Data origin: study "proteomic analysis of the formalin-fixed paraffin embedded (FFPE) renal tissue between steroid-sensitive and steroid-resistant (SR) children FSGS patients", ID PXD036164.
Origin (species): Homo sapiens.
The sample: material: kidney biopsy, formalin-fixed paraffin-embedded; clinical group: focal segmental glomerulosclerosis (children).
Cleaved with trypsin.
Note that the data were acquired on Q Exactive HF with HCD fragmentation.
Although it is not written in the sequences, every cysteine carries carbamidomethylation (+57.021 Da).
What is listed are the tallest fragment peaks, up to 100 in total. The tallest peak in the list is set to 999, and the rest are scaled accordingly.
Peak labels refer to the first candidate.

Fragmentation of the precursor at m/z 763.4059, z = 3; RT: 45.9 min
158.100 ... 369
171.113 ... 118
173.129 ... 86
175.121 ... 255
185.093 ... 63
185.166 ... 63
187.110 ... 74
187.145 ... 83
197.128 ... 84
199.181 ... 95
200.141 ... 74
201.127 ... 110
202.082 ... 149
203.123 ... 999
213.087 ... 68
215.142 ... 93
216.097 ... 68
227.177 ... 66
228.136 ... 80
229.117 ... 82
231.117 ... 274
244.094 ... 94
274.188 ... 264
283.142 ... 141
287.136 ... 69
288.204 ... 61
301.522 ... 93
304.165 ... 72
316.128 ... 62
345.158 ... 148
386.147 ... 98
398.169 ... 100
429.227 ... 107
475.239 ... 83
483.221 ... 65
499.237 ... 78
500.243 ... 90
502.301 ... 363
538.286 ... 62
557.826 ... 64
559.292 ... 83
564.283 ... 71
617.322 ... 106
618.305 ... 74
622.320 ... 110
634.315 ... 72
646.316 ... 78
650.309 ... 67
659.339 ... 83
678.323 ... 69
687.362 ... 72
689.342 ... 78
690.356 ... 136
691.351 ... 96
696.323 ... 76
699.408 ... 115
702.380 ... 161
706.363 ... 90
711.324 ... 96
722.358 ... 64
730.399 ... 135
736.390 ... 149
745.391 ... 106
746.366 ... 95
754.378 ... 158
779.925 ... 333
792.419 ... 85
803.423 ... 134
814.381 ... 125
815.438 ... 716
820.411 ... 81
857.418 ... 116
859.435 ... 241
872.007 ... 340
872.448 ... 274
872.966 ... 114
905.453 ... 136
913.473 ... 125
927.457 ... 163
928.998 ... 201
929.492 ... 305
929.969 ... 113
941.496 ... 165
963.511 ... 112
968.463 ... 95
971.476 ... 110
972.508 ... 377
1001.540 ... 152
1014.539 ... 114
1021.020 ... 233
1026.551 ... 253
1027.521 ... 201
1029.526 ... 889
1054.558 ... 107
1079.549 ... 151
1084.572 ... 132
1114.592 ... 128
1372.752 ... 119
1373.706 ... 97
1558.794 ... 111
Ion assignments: {"y1": 175.121, "a2": 203.123, "b2": 231.117, "y2": 274.188, "b3": 345.158, "y4": 502.301, "y9^2+": 557.826, "y5": 617.322, "b13-H2O^2+": 706.363, "y6": 730.399, "y12^2+": 736.390, "y13^2+": 779.925, "y14^2+": 815.438, "y16^2+": 928.998, "y16^2+ isotope": 929.492, "y17-H2O^2+": 963.511, "y17^2+": 972.508, "y18-NH3^2+": 1021.020, "y18^2+": 1029.526, "y11": 1372.752, "b14": 1558.794}
Interpretation: MVNSNLASVEELK[Methyl]EIDVEVR
Conf.: 60%
Other possibilities: MVNSNLASVEELKE[Methyl]IDVEVR [25%]
The peaks do not settle the modification site.